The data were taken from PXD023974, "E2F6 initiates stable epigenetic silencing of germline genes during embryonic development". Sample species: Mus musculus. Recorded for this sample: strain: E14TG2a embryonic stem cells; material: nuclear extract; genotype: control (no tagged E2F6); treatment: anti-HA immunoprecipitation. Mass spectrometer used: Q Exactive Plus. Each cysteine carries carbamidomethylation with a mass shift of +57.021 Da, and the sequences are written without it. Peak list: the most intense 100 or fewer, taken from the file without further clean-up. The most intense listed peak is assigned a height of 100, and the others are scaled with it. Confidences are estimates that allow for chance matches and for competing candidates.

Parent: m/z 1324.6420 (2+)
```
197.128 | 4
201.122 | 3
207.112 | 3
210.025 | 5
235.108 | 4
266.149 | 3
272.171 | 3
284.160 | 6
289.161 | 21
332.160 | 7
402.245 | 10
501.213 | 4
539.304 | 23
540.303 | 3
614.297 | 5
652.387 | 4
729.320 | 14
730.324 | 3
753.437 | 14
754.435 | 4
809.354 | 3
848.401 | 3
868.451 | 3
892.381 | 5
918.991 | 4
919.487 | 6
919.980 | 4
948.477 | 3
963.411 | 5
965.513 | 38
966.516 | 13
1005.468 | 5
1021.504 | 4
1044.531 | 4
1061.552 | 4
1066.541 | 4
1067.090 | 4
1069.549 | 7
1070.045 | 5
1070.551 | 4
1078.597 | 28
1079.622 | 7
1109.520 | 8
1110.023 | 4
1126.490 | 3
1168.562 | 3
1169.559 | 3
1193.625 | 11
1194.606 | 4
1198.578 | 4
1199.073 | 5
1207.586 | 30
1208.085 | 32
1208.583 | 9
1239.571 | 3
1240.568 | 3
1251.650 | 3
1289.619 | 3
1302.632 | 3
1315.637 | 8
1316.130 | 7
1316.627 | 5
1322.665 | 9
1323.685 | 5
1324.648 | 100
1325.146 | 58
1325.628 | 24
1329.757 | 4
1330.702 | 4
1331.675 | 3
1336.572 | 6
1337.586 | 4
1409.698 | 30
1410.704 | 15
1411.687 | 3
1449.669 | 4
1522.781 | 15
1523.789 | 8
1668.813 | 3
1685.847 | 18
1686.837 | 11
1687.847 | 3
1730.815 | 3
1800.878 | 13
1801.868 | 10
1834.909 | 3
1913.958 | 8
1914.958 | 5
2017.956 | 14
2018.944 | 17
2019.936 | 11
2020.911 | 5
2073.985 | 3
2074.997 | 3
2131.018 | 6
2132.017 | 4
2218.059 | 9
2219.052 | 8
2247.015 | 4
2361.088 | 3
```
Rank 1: AYPVSGCLDYLSEDLPDTIHIGGR
How sure: 99%
Also possible: nothing close
Elemental formula: C116H178N30O39S
Calculated mass: 2647.2588 Da
Matched intensity: 78%
Protein match: Death-inducer obliterator 1 (Dido1, Q8C9B9)
Location: 1068-1091
Protein's organism: Mus musculus
Observed mass: 2647.269 Da
Order not fixed by the main ion series: A1-Y2, P16-D17, G22-R24
Explained peaks: 289.161 y3, 402.245 y4, 539.304 y5, 652.387 y6, 753.437 y7, 965.513 y9, 1078.597 y10, 1193.625 y11, 1322.665 y12, 1409.698 y13, 1522.781 y14, 1685.847 y15, 1800.878 y16, 1913.958 y17, 2073.985 y18, 2131.018 y19, 2218.059 y20, 1109.520 y20++, 1207.586 y22++, 235.108 b2, 332.160 b3, 848.401 b8, 963.411 b9, 1126.490 b10, 1239.571 b11, 2247.015 b20, 948.477 y9-NH3, 1668.813 y15-NH3, 1198.578 y22-H2O++, 207.112 a2, 2219.052 a20, 1315.637 prec-H2O++, 1324.648 prec++, 197.128 int PV, 201.122 int LS, 266.149 int PVS-H2O, 284.160 int PVS, 501.213 int PVSGC, 614.297 int PVSGCL, 540.303 y5 isotope, 754.435 y7 isotope, 966.516 y9 isotope, 1110.023 y20++ isotope, 1199.073 y22-H2O++ isotope, 1208.085 y22++ isotope, 1208.583 y22++ 2nd isotope, 1240.568 b11 isotope, 1316.130 prec-H2O++ isotope, 1316.627 prec-H2O++ 2nd isotope, 1323.685 y12 isotope, 1325.146 prec++ isotope, 1325.628 prec++ 2nd isotope, 1410.704 y13 isotope, 1411.687 y13 2nd isotope, 1523.789 y14 isotope, 1686.837 y15 isotope, 1687.847 y15 2nd isotope, 1801.868 y16 isotope, 1914.958 y17 isotope, 2074.997 y18 isotope, 2132.017 y19 isotope